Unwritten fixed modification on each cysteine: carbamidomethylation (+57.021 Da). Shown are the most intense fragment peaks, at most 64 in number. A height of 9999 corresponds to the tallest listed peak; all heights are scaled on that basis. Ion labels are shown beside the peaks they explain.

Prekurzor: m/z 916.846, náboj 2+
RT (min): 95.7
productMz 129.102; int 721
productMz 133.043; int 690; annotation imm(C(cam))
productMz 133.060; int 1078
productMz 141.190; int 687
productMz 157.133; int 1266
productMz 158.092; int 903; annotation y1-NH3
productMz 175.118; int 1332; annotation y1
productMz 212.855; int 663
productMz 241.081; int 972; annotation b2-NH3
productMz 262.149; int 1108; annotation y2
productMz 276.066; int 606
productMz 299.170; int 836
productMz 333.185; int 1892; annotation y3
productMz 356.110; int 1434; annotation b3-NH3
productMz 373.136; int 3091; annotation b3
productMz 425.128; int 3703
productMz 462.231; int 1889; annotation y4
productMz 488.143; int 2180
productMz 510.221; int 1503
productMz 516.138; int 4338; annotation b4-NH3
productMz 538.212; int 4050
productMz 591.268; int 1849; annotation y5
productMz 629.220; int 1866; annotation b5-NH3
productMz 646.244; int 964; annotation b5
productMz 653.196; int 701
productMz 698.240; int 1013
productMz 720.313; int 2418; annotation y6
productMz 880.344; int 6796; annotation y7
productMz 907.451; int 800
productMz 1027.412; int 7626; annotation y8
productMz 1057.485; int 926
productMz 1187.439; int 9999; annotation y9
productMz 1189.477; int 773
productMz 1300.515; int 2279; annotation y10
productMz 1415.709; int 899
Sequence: QEDCLCFCEEEASR - high
Mods: only the fixed ones; Molecular formula: C71H109N21O30S3; Theoretical neutral mass: 1831.6811 Da; Bond coverage: 11 of 13; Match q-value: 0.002; Organism: Bacillus atrophaeus; Measured neutral mass: 1831.677 Da; Peptide ends: one end was not made by the enzyme; Order not shown by the fragments: Q1-D3

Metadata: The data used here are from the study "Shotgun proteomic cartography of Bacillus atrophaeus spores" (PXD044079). The biological material was derived from Bacillus atrophaeus ATCC 9372. The proteins were cleaved with trypsin. Spectrometer: Q Exactive HF.